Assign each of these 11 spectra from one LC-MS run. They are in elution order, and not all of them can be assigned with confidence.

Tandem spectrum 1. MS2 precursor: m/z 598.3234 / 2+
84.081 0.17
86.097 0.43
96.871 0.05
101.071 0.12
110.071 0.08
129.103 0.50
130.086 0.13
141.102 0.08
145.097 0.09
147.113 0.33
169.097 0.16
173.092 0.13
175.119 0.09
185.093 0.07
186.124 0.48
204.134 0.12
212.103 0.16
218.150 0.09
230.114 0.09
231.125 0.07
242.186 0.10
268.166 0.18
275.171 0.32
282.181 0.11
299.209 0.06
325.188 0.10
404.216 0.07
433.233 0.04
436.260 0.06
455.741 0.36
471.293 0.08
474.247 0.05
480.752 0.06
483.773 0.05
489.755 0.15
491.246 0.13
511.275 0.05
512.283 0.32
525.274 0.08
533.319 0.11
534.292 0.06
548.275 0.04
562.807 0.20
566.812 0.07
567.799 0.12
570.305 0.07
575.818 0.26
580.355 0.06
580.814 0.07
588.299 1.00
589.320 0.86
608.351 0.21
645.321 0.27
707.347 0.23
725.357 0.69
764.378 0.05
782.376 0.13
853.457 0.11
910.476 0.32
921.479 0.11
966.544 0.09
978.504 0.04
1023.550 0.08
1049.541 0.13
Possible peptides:
1) ATIK[+57.0215]HPSEGAK: 0.45
2) [+57.0215]-ATIKHPSEGAK: 0.25
3) none of these: 0.30
Same sequence; the site is what is uncertain.
Fragment ions for the leading candidate: 84.081 is imm K-NH3 | 86.097 is imm L/I | 110.071 is imm H | 129.103 is y1-H2O | 130.086 is y1-NH3 | 145.097 is a2 | 147.113 is y1 | 173.092 is b2 | 185.093 is int PS | 218.150 is y2 | 268.166 is b3-H2O | 275.171 is y3 | 299.209 is int IK[+57.0215] | 404.216 is y4 | 455.741 is y8++ | 471.293 is b4 | 480.752 is b9-H2O++ | 489.755 is b9++ | 491.246 is y5 | 512.283 is y9++ | 525.274 is b10++ | 533.319 is int IK[+57.0215]HP | 562.807 is y10++ | 580.355 is a5 | 588.299 is y6 | 589.320 is p-H2O++ | 608.351 is b5 | 707.347 is y7-H2O | 725.357 is y7 | 910.476 is y8 | 921.479 is b8 | 978.504 is b9 | 1023.550 is y9 | 1049.541 is b10

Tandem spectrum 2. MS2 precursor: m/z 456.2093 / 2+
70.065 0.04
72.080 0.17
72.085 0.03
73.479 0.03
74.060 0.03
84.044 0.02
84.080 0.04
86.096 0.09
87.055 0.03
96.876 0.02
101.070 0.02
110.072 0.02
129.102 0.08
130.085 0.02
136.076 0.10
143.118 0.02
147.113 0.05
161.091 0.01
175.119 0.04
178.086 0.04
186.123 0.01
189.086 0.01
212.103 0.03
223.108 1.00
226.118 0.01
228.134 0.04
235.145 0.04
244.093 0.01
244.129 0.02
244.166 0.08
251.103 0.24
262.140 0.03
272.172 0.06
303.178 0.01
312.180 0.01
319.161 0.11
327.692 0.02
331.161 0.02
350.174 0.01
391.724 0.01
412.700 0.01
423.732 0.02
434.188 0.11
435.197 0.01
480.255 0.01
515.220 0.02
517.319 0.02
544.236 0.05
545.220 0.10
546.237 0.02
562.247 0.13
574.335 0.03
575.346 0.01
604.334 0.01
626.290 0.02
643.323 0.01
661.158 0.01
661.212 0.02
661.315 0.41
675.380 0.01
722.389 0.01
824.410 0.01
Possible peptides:
1) SYVQDGN[+0.9840]K: 0.99
Modified residues: deamidation on N7
Elemental formula: C38H58N10O16
Theoretical neutral mass: 910.4032 Da
Precursor mass error: +0.9 ppm
Fragment ions: 72.080 is imm V | 84.044 is imm Q-NH3 | 84.080 is imm K-NH3 | 101.070 is imm Q | 129.102 is y1-H2O | 130.085 is y1-NH3 | 136.076 is imm Y | 147.113 is y1 | 223.108 is a2 | 228.134 is int VQ | 244.093 is int QD | 244.129 is y2-H2O | 251.103 is b2 | 262.140 is y2 | 319.161 is y3 | 331.161 is y6++ | 350.174 is b3 | 434.188 is y4 | 544.236 is y5-H2O | 545.220 is y5-NH3 | 562.247 is y5 | 661.315 is y6

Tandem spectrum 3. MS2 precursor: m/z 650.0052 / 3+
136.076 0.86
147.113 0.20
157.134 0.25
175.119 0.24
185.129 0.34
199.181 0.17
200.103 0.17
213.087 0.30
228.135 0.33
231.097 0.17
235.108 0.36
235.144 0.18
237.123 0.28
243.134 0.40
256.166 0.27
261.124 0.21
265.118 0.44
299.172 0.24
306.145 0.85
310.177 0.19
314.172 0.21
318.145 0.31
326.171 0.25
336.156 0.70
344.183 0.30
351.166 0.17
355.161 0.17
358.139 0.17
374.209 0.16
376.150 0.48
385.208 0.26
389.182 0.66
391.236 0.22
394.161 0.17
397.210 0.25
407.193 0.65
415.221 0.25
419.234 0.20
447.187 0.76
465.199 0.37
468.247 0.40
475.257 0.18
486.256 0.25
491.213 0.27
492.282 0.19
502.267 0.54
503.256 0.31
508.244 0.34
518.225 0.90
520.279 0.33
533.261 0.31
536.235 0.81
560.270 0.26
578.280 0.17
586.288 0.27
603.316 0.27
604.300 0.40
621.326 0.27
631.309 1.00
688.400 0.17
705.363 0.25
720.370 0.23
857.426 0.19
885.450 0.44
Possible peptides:
1) RIYATDHPDQVLVEYK selected as M+1: 0.40
2) none of these: 0.60
Fragment ions: 136.076 is imm Y | 147.113 is y1 | 310.177 is y2 | 520.279 is y4-H2O | 705.363 is b12++ | 720.370 is b6 | 857.426 is b7

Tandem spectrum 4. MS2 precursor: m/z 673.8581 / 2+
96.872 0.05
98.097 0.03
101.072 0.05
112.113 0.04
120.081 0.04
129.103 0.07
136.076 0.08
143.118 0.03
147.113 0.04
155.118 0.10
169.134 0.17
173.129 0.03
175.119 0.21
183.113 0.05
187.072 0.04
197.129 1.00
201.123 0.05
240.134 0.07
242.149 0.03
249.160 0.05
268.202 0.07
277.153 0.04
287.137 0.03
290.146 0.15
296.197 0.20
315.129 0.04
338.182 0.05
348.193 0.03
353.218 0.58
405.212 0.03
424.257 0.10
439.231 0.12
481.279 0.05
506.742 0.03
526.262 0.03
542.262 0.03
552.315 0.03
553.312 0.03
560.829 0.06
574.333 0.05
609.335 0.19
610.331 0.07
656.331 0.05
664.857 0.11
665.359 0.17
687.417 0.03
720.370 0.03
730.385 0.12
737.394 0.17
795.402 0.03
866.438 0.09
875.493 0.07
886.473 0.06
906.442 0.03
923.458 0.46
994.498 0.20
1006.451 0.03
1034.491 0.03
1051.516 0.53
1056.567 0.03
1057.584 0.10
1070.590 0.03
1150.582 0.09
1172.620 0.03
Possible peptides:
1) [+26.0157]-LGVGAGEQGLTYR: 0.90
Modified residues: an acetaldehyde adduct on the N-terminus
Theoretical neutral mass: 1345.6990 Da
Precursor mass error: +2.0 ppm
Fragment ions: 101.072 is imm Q | 112.113 is a1 | 136.076 is imm Y | 169.134 is a2 | 175.119 is y1 | 187.072 is int GE | 197.129 is b2 | 268.202 is a3 | 296.197 is b3 | 315.129 is int GEQ | 338.182 is y2 | 353.218 is b4 | 424.257 is b5 | 439.231 is y3 | 481.279 is b6 | 526.262 is y10++ | 552.315 is y4 | 609.335 is y5 | 664.857 is p-H2O++ | 665.359 is p-H2O++ iso1 | 720.370 is b8-H2O | 737.394 is y6 | 795.402 is b9 | 866.438 is y7 | 923.458 is y8 | 994.498 is y9 | 1034.491 is y10-NH3 | 1051.516 is y10 | 1150.582 is y11

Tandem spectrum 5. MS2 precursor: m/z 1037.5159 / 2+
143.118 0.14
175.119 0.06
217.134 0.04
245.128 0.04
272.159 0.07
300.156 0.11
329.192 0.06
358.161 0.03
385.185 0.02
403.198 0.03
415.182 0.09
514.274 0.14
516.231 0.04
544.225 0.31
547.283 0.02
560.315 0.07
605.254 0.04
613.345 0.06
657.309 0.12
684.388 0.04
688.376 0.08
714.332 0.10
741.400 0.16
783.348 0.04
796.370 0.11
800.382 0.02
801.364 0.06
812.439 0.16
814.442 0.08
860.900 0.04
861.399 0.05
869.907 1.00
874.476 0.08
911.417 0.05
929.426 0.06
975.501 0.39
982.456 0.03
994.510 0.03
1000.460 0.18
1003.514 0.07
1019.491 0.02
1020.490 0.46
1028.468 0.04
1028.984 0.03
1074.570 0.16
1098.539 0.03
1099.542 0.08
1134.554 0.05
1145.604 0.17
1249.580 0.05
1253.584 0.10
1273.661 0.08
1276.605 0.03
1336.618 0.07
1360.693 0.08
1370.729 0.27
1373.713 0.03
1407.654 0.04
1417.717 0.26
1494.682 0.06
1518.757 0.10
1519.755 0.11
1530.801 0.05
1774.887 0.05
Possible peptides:
1) [+57.0215]-IEDELGSQAVYAGAVGQGPR: 0.70
2) none of these: 0.30
Fragment ions: 143.118 is a1 | 175.119 is y1 | 272.159 is a2 | 300.156 is b2 | 329.192 is y3 | 358.161 is int DEL | 415.182 is b3 | 514.274 is y5 | 516.231 is a4 | 544.225 is b4 | 613.345 is y6 | 657.309 is b5 | 714.332 is b6 | 741.400 is y8 | 783.348 is b7-H2O | 801.364 is b7 | 812.439 is y9 | 911.417 is b8-H2O | 929.426 is b8 | 975.501 is y10 | 982.456 is b9-H2O | 1000.460 is b9 | 1074.570 is y11 | 1145.604 is y12 | 1273.661 is y13 | 1360.693 is y14 | 1417.717 is y15 | 1530.801 is y16 | 1774.887 is y18

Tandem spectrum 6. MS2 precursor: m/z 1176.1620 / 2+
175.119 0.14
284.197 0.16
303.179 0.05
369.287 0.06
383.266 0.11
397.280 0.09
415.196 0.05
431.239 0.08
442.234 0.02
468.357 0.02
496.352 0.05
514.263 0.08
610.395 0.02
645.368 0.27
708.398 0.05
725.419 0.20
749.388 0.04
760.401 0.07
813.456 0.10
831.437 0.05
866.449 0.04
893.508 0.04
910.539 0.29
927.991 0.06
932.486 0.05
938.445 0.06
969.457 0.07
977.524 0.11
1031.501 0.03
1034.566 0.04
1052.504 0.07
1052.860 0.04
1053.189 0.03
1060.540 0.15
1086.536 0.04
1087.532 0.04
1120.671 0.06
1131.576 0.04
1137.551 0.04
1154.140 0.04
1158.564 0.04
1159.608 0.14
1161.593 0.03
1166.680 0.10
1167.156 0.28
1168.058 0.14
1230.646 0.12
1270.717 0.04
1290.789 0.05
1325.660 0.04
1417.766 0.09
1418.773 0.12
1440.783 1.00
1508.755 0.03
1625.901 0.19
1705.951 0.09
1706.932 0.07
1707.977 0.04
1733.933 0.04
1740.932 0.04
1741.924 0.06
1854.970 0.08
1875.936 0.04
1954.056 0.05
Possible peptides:
1) IGLIVNDGKPLAVQTADTIQQR selected as M+1: 0.99
Modified residues: none
Elemental formula: C102H176N30O33
Theoretical neutral mass: 2349.3016 Da
Fragment ions: 175.119 is y1 | 284.197 is b3 | 303.179 is y2 | 369.287 is a4 | 383.266 is int GLIV | 397.280 is b4 | 415.196 is int NDGK | 431.239 is y3 | 442.234 is int IVND | 468.357 is a5 | 496.352 is b5 | 610.395 is b6 | 645.368 is y5 | 708.398 is b7-NH3 | 725.419 is b7 | 760.401 is y6 | 813.456 is y15++ | 831.437 is y7 | 893.508 is b9-NH3 | 910.539 is b9 | 927.991 is y17++ | 932.486 is y8 | 977.524 is y18++ | 1060.540 is y9 | 1120.671 is b11 | 1159.608 is y10 | 1167.156 is p-NH3++ | 1230.646 is y11 | 1290.789 is b13 | 1440.783 is y13 | 1625.901 is y15 | 1705.951 is b17 | 1740.932 is y16 | 1741.924 is y16 iso1 | 1854.970 is y17 | 1954.056 is y18

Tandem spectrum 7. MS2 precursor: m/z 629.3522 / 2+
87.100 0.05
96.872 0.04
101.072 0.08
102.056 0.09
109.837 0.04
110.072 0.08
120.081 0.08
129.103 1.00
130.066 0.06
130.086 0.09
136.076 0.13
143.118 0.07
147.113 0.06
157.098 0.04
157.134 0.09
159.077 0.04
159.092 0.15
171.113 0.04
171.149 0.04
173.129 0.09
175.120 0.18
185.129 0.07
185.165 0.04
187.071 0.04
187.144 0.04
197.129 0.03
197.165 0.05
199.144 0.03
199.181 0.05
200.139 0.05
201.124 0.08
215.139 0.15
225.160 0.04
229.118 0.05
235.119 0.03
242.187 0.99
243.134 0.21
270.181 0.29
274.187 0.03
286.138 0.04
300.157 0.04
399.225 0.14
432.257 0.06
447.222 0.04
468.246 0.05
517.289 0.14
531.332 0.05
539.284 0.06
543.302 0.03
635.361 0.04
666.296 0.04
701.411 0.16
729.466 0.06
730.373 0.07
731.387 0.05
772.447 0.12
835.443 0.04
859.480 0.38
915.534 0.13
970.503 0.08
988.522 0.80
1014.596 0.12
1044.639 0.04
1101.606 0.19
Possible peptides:
1) [+57.0215]-VLESAALGWVR: 0.85
2) none of these: 0.15
Modified residues: carbamidomethylation on the N-terminus
Elemental formula: C57H92N16O16
Theoretical neutral mass: 1256.6877 Da
Precursor mass error: +1.7 ppm
Fragment ions: 102.056 is imm E | 129.103 is a1 | 143.118 is int LG-CO | 157.098 is b1 | 157.134 is int AL-CO | 159.077 is int SA | 159.092 is imm W | 171.113 is int LG | 175.120 is y1 | 185.129 is int AL | 215.139 is int LE-CO | 242.187 is a2 | 243.134 is int LE | 270.181 is b2 | 274.187 is y2 | 399.225 is b3 | 468.246 is b4-H2O | 517.289 is y4 | 539.284 is b5-H2O | 701.411 is y6 | 772.447 is y7 | 859.480 is y8 | 970.503 is y9-H2O | 988.522 is y9 | 1101.606 is y10

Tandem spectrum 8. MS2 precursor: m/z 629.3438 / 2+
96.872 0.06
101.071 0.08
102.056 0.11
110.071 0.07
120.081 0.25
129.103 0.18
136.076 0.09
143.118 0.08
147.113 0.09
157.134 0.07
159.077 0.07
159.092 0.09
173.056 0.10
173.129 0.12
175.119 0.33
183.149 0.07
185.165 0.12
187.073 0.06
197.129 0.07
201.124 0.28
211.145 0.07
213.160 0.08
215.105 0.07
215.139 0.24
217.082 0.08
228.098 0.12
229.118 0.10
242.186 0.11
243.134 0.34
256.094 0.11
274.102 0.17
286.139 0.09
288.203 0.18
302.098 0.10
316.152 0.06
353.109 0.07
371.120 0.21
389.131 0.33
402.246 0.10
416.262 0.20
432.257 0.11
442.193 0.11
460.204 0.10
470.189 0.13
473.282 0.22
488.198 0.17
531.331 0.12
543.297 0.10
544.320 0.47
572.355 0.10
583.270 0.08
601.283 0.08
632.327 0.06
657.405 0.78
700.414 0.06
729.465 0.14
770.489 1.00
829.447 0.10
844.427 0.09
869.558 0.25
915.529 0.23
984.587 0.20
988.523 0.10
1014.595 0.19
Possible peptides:
1) DGTDVLLQQLR: 0.99
Modified residues: none
Elemental formula: C53H92N16O19
Theoretical neutral mass: 1256.6725 Da
Precursor mass error: +0.5 ppm
Fragment ions: 101.071 is imm Q | 159.077 is int GT | 173.056 is b2 | 175.119 is y1 | 185.165 is int VL-CO | 213.160 is int VL | 215.105 is int DV | 217.082 is int TD | 256.094 is b3-H2O | 274.102 is b3 | 288.203 is y2 | 316.152 is int TDV | 371.120 is b4-H2O | 389.131 is b4 | 416.262 is y3 | 460.204 is a5 | 470.189 is b5-H2O | 488.198 is b5 | 544.320 is y4 | 583.270 is b6-H2O | 601.283 is b6 | 657.405 is y5 | 770.489 is y6 | 869.558 is y7 | 984.587 is y8

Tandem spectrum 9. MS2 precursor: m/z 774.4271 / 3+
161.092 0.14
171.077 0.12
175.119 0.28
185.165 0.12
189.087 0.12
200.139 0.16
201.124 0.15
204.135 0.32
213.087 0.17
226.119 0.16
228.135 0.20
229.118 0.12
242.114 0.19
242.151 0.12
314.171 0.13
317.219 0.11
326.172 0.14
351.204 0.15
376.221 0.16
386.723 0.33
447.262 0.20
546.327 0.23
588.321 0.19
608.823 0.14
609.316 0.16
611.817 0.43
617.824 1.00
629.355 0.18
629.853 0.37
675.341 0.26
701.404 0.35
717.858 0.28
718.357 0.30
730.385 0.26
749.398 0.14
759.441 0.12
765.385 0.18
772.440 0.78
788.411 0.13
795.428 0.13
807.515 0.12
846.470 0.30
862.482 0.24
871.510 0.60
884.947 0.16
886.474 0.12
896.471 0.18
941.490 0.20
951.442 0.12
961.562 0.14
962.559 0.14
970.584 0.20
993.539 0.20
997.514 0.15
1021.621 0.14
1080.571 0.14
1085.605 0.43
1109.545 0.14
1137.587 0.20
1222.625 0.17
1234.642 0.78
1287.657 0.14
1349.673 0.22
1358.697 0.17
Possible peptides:
1) KM[+15.9949]LAQLAVVDPGSFSNVVATAKG selected as M+2: 0.90
Modified residues: oxidation on M2
Elemental formula: C102H171N27O32S
Theoretical neutral mass: 2318.2304 Da
Fragment ions: 200.139 is int AK | 204.135 is y2 | 213.087 is int DP | 242.114 is int PGS | 242.151 is int QL | 314.171 is int VVD | 351.204 is b6++ | 376.221 is y4 | 386.723 is b7++ | 447.262 is y5 | 546.327 is y6 | 588.321 is b5 | 608.823 is y13-H2O++ | 609.316 is y13-NH3++ | 617.824 is y13++ | 675.341 is y14++ | 701.404 is b6 | 759.441 is y8 | 772.440 is b7 | 807.515 is b8-CH4SO | 846.470 is y9 | 871.510 is b8 | 970.584 is b9 | 993.539 is y10 | 1080.571 is y11 | 1085.605 is b10 | 1137.587 is y12 | 1234.642 is y13 | 1349.673 is y14

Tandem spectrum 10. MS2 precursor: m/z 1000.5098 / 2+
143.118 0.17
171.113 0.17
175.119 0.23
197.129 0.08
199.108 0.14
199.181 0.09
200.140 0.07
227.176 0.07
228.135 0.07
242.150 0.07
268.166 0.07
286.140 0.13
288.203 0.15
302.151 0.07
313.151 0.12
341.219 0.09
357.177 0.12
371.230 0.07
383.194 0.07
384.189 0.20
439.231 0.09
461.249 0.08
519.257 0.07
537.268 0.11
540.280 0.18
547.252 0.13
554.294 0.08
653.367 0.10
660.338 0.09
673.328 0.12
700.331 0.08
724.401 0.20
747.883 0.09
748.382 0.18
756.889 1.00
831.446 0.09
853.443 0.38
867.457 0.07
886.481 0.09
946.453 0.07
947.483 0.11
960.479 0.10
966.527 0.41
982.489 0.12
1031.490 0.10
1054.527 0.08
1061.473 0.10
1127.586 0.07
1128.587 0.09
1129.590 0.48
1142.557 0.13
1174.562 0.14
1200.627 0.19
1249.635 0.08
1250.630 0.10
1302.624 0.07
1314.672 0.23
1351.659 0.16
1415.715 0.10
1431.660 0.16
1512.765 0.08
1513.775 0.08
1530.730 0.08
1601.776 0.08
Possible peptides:
1) LNGIAVEQLDDDELADLR selected as M+1: 0.75
2) LN[+0.9840]GIAVEQLDDDELADLR: 0.15
Deamidation and a 13C precursor both add about 1 Da.
Fragment ions for the leading candidate: 175.119 is y1 | 200.140 is a2 | 228.135 is b2 | 288.203 is y2 | 946.453 is y8 | 1061.473 is y9 | 1174.562 is y10 | 1302.624 is y11 | 1431.660 is y12 | 1530.730 is y13 | 1601.776 is y14

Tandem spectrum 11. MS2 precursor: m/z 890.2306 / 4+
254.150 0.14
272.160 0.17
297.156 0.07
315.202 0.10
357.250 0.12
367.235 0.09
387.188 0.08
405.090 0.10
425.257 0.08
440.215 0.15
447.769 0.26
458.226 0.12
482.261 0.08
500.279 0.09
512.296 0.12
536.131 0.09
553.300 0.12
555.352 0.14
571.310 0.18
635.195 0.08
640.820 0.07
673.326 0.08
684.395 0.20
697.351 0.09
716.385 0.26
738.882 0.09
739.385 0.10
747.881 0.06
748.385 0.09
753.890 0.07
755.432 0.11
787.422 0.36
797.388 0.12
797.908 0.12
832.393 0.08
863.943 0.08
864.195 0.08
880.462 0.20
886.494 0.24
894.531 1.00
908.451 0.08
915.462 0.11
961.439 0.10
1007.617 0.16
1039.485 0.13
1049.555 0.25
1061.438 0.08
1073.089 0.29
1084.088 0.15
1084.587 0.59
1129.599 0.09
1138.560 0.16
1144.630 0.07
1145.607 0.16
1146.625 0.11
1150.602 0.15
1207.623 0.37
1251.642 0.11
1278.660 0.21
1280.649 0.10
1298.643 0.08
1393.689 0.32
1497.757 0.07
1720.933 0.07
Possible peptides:
1) TGLDALIAC[+57.0215]PANTLPAQKPEAEGMVIPIEPTPLK selected as M+2: 0.90
Modified residues: carbamidomethylation on C9
Elemental formula: C158H263N39O49S2
Theoretical neutral mass: 3554.8728 Da
Fragment ions: 254.150 is b3-H2O | 272.160 is b3 | 297.156 is int PAQ | 357.250 is y3 | 387.188 is b4 | 440.215 is b5-H2O | 447.769 is y8++ | 458.226 is b5 | 553.300 is b6-H2O | 555.352 is y5 | 571.310 is b6 | 684.395 is b7 | 755.432 is b8 | 894.531 is y8 | 915.462 is b9 | 1007.617 is y9 | 1073.089 is y20++ | 1298.643 is b13 | 1720.933 is y16

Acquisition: Recorded for this sample: organism: Synechococcus; treatment: cyanophage infection. Digestion was done with trypsin. Instrument: Q Exactive (fragmentation by HCD).